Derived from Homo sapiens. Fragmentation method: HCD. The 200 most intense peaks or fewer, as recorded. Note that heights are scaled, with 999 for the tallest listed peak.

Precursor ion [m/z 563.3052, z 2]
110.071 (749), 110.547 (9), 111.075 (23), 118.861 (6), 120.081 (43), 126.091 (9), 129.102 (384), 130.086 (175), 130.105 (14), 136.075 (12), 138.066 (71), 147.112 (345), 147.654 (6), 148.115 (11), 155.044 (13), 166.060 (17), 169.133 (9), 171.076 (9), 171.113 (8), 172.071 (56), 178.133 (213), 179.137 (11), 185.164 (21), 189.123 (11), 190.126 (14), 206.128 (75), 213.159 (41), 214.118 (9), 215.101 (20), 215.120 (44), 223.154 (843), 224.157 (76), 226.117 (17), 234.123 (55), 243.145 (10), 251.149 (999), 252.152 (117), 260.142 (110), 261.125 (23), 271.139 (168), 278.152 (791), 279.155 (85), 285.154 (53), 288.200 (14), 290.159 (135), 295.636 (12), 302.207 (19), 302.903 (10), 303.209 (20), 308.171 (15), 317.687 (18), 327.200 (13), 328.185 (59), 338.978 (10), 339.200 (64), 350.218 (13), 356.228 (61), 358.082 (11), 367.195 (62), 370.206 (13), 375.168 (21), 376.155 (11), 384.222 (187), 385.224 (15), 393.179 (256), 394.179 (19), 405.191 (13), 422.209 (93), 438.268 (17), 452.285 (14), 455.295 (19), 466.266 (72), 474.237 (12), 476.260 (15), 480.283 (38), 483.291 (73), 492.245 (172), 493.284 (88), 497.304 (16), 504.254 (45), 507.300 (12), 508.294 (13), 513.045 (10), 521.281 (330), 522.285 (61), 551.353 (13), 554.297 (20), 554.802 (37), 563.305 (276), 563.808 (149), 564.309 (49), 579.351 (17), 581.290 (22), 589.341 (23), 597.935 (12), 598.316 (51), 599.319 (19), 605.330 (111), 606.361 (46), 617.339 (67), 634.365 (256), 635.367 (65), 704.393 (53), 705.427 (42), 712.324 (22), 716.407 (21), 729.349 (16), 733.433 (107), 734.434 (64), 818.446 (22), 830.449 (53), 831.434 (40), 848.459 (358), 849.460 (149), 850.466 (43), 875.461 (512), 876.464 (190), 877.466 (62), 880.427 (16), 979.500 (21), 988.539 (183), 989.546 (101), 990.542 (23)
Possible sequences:
1. HLGNVLVDMK [0.99]
PTMs: none
Molecular formula: C49H84N14O14S
Theoretical neutral mass: 1124.6012 Da
Matched intensity: 86%
Residues the ladder does not order: none
Fragment assignments:
| m/z | ion |
|---|---|
| 251.149 | b2 |
| 223.154 | a2 |
| 278.152 | y2 |
| 110.071 | immonium H |
| 875.461 | y8 |
| 129.102 | y1-H2O |
| 848.459 | b8 |
| 147.112 | y1 |
| 521.281 | b5 |
| 563.305 | parent++ |
| 393.179 | y3 |
| 634.365 | b6 |
| 876.464 | y8 isotope |
| 384.222 | int LGNV |
| 988.539 | y9 |
| 130.086 | y1-NH3 |
| 492.245 | y4 |
| 271.139 | int GNV |
| 849.460 | b8 isotope |
| 563.808 | parent++ isotope |
| 290.159 | b3-H2O |
| 252.152 | b2 isotope |
| 605.330 | y5 |
| 260.142 | y2-H2O |
| 733.433 | b7 |
| 989.546 | y9 isotope |
| 422.209 | b4 |
| 493.284 | a5 |
| 279.155 | y2 isotope |
| 224.157 | a2 isotope |
| 617.339 | b6-NH3 |
| 635.367 | b6 isotope |
| 734.434 | b7 isotope |
| 877.466 | y8 2nd isotope |
| 522.285 | b5 isotope |
| 328.185 | int LVD |
| 172.071 | int GN |
| 830.449 | b8-H2O |
| 285.154 | int LGN |
| 704.393 | y6 |
| 564.309 | parent++ 2nd isotope |
| 504.254 | b5-NH3 |
| 850.466 | b8 2nd isotope |
| 213.159 | int VL |
| 831.434 | b8-NH3 |
| 111.075 | immonium H isotope |
| 261.125 | y2-NH3 |
| 990.542 | y9 2nd isotope |
| 818.446 | y7 |
| 375.168 | y3-H2O |
| 979.500 | b9 |
| 185.164 | int VL-CO |
| 716.407 | b7-NH3 |
| 554.297 | parent-H2O++ |
| 215.101 | int VD |
| 394.179 | y3 isotope |
| 317.687 | b6++ |
| 385.224 | int LGNV isotope |
| 308.171 | b3 |
| 130.105 | y1-H2O isotope |
| 327.200 | int NVL |
| 474.237 | y4-H2O |
| 376.155 | y3-NH3 |
| 148.115 | y1 isotope |
| 214.118 | int NV |
| 171.113 | int LG |